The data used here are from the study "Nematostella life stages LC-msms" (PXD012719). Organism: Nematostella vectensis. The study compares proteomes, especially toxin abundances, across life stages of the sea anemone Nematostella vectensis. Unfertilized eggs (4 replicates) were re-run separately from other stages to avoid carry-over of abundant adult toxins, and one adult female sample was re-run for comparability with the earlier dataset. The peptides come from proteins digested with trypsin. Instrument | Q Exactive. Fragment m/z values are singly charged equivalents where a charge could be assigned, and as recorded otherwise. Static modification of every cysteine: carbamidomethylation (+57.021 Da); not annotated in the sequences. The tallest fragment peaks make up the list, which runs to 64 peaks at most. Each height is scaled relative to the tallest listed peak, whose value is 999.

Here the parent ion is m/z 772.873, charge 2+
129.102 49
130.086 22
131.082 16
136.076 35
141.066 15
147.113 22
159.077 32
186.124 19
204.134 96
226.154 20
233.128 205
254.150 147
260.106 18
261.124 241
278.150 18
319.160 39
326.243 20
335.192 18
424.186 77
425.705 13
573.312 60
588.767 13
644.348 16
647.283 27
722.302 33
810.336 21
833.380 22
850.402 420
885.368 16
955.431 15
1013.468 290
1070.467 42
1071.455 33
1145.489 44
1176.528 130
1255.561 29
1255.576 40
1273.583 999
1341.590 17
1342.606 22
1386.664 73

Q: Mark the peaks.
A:
y(1)-H2O	129.10
y(1)-NH3	130.09
a(2)	131.08
Y immonium	136.08
b(2)-H2O	141.07
y(1)	147.11
b(2)	159.08
y(2)-H2O	186.12
y(2)	204.13
internal-PY-CO	233.13
b(3)-H2O	254.15
internal-PY	261.12
y(3)	319.16
internal-PYY	424.19
y(7)(2+)	425.71
y(9)(2+)	588.77
y(7)-NH3	833.38
y(7)	850.40
y(8)	1013.47
y(9)	1176.53
y(10)-H2O	1255.58
y(10)	1273.58
b(11)	1341.59
y(11)	1386.66

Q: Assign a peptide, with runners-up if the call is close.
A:
1. GTLPYYPYRDDGK 99%

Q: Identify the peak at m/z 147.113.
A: The peak at m/z 147.113 comes from y(1), that is, the last residue (K), charge 1+.

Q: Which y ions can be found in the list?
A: y1, y2, y3, y7, y8, y9, y10 and y11.